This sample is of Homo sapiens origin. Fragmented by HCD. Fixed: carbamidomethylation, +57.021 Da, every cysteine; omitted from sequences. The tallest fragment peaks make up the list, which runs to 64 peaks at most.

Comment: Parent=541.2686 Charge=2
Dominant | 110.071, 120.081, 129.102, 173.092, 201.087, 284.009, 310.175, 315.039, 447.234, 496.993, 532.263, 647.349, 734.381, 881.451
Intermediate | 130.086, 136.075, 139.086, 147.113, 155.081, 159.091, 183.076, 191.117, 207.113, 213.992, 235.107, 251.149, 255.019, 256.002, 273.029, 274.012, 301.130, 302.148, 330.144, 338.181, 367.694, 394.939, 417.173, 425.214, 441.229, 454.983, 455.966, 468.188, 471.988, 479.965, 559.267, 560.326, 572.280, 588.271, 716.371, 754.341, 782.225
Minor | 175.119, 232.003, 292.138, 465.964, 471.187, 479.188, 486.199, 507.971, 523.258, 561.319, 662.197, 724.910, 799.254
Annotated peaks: {"147.113": "y_1 +K", "310.175": "y_2 +Y", "447.234": "y_3 +H", "647.349": "y_5 +SI", "734.381": "y_6 +S", "367.694": "y_6 2+", "881.451": "y_7 +F", "441.229": "y_7 2+", "201.087": "b_2 +EA", "129.102": "y_1-H2O", "130.086": "y_1-NH3", "716.371": "y_6-H2O", "183.076": "b_2-H2O", "330.144": "b_3-H2O", "417.173": "b_4-H2O", "173.092": "a_2", "532.263": "prec-H2O 2+", "207.113": "internal-FS-CO", "235.107": "internal-FS", "251.149": "internal-IH", "301.130": "internal-HY", "338.181": "internal-SIH", "425.214": "internal-SSIH", "110.071": "imm H", "120.081": "imm F", "136.075": "imm Y"}
Plausible peptides:
* EAFSSIHYK [99%]
Mods: none; Molecular formula: C50H72N12O15; Calculated mass: 1080.5240 Da; Error: -1.3 ppm; Backbone bonds with an ion: 6 of 8; Protein match: Zinc finger FYVE domain-containing protein 1 (ZFYVE1, Q9HBF4); Residues: 352-360; Taxon: Homo sapiens; Observed mass: 1080.523 Da; Stretches of unproven order: E1-A2, S5-I6